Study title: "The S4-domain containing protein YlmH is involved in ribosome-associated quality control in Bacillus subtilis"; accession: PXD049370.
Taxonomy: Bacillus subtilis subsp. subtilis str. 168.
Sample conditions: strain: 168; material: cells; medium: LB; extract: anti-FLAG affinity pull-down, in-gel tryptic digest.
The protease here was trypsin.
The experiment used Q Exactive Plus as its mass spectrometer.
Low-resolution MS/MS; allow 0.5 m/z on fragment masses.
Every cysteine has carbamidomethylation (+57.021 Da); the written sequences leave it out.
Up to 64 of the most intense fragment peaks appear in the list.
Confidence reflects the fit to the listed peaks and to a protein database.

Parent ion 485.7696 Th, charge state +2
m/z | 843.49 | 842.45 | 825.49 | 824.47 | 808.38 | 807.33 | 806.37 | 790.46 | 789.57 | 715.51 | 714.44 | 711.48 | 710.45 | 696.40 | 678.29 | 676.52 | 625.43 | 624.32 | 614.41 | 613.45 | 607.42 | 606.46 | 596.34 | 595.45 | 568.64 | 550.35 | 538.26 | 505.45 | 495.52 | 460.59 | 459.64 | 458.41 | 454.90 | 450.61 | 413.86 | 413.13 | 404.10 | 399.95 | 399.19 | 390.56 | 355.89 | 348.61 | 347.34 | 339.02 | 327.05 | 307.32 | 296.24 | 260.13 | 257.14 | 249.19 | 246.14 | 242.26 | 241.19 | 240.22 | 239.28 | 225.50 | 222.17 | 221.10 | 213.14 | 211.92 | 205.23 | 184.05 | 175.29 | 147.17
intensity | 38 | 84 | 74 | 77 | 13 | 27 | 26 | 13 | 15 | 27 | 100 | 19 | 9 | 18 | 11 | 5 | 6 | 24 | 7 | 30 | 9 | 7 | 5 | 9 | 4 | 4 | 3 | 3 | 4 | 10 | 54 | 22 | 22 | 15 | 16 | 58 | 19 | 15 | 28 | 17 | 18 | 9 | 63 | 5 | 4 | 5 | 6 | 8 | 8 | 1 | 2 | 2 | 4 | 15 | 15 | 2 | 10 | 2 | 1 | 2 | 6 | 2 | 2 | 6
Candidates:
1. KQTHQ(deam)SLK (near certain, 98%)
Modifications: deamidation on Q5; Calculated monoisotopic mass: 969.5243 Da; Backbone bonds with an ion: 6 of 7; Stretches of unproven order: H4-Q5
Peaks accounted for: y1 147.17, b2 257.14, y2 260.13, y5++ 307.32, y3 347.34, b5-H2O 606.46, b5-NH3 607.42, y5 613.45, y5 M+1 614.41, b5 624.32, b5 M+1 625.43, y6-H2O 696.40, b6 711.48, y6 714.44, y6 M+1 715.51, b7 824.47, y7 842.45, y7 M+1 843.49